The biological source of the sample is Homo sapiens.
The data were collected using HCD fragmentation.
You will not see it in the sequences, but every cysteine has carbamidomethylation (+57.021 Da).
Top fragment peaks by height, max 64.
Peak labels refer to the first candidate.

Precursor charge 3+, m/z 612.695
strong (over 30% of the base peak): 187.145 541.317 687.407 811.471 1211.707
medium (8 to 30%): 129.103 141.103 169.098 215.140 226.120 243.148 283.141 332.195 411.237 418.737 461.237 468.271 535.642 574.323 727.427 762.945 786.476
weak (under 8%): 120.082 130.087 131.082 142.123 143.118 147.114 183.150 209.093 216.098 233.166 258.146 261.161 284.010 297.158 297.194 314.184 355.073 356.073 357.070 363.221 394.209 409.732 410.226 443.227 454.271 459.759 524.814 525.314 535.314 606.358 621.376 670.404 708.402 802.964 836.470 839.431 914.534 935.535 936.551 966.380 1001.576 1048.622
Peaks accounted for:
mz,ion
187.145,a2
541.317,y15^3
811.471,y15^2
1211.707,y11
687.407,y6
574.323,y5
215.140,b2
411.237,int. PANK
129.103,y1-H2O
332.195,y3
762.945,y14^2
283.141,int. PAN
786.476,y7
461.237,y4
169.098,int. PA
243.148,int. NK
727.427,y13^2
141.103,int. PA-CO
1001.576,y9
147.114,y1
670.404,y12^2
802.964,y15-NH3^2
621.376,int. PANKPL
314.184,y3-H2O
216.098,int. SQ
914.534,y8
606.358,y11^2
130.087,y1-NH3
258.146,y2-NH3
443.227,y4-H2O
Peptide call: TIPANKPLSQVLLEGQK
Confidence: high
Close rivals: n/a
PTMs: none
Explained intensity: 77%
Protein match: E3 ubiquitin-protein ligase CBL-C (CBLC, Q9ULV8)
Protein positions: 287-303
Species: Homo sapiens
Order taken from the database: T1-I2, P7-L8, G15-Q16